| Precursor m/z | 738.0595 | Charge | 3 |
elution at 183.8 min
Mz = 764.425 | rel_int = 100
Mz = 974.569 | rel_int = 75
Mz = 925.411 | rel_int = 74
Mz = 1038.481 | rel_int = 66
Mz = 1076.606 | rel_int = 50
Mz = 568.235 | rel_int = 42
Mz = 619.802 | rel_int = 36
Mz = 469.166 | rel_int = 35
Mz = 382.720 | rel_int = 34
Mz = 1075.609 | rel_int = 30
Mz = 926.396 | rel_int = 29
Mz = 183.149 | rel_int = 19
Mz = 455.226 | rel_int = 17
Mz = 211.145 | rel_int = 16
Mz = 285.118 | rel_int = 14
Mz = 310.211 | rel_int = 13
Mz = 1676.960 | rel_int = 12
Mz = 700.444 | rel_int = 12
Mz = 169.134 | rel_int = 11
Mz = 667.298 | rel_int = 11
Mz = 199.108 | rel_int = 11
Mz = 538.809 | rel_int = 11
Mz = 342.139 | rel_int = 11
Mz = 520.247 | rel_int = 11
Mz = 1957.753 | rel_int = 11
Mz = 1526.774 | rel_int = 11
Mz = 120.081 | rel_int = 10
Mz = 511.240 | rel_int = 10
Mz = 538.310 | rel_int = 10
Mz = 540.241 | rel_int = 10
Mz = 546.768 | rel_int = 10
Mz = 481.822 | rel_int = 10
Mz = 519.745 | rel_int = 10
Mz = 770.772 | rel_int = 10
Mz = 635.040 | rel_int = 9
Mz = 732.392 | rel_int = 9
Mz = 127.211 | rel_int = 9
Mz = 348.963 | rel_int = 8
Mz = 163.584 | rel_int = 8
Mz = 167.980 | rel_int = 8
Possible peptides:
* TDDHVVSGNLVTPLPVILGHE (secure, 99%)
Calculated monoisotopic mass: 2211.1535 Da
Intensity explained: 65%
Backbone bonds with an ion: 10 of 20
From protein: All-trans-retinol dehydrogenase [NAD(+)] ADH1B (ADH1B, P00325)
Protein positions: 49-69
Organism: Homo sapiens
Measured neutral mass: 2211.157 Da
Stretches of unproven order: T1-H4, S7-L10, P13-L14, P15-I17, H20-E21
Fragment matches:
Mz = 764.425 | rel_int = 100 | ann = y7
Mz = 974.569 | rel_int = 75 | ann = y9
Mz = 925.411 | rel_int = 74 | ann = ?
Mz = 1038.481 | rel_int = 66 | ann = b10
Mz = 1076.606 | rel_int = 50 | ann = ?
Mz = 568.235 | rel_int = 42 | ann = b5
Mz = 619.802 | rel_int = 36 | ann = b12^2+
Mz = 469.166 | rel_int = 35 | ann = b4
Mz = 382.720 | rel_int = 34 | ann = y7^2+
Mz = 1075.609 | rel_int = 30 | ann = y10
Mz = 926.396 | rel_int = 29 | ann = ?
Mz = 183.149 | rel_int = 19 | ann = int. PL-CO
Mz = 455.226 | rel_int = 17 | ann = y4
Mz = 211.145 | rel_int = 16 | ann = int. PL
Mz = 285.118 | rel_int = 14 | ann = y2
Mz = 310.211 | rel_int = 13 | ann = int. LPV
Mz = 1676.960 | rel_int = 12 | ann = ?
Mz = 700.444 | rel_int = 12 | ann = ?
Mz = 169.134 | rel_int = 11 | ann = ?
Mz = 667.298 | rel_int = 11 | ann = b6
Mz = 199.108 | rel_int = 11 | ann = int. TP
Mz = 538.809 | rel_int = 11 | ann = y10^2+ iso1
Mz = 342.139 | rel_int = 11 | ann = y3
Mz = 520.247 | rel_int = 11 | ann = b10^2+ iso1
Mz = 1957.753 | rel_int = 11 | ann = ?
Mz = 1526.774 | rel_int = 11 | ann = ?
Mz = 120.081 | rel_int = 10 | ann = ?
Mz = 511.240 | rel_int = 10 | ann = ?
Mz = 538.310 | rel_int = 10 | ann = y10^2+
Mz = 540.241 | rel_int = 10 | ann = a5
Mz = 546.768 | rel_int = 10 | ann = ?
Mz = 481.822 | rel_int = 10 | ann = ?
Mz = 519.745 | rel_int = 10 | ann = b10^2+
Mz = 770.772 | rel_int = 10 | ann = ?
Mz = 635.040 | rel_int = 9 | ann = ?
Mz = 732.392 | rel_int = 9 | ann = ?
Mz = 127.211 | rel_int = 9 | ann = ?
Mz = 348.963 | rel_int = 8 | ann = ?
Mz = 163.584 | rel_int = 8 | ann = ?
Mz = 167.980 | rel_int = 8 | ann = ?

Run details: The sample comes from Homo sapiens. Sample details: method: Q Exactive, LC-MS/MS. The technique used to fragment the peptides was HCD.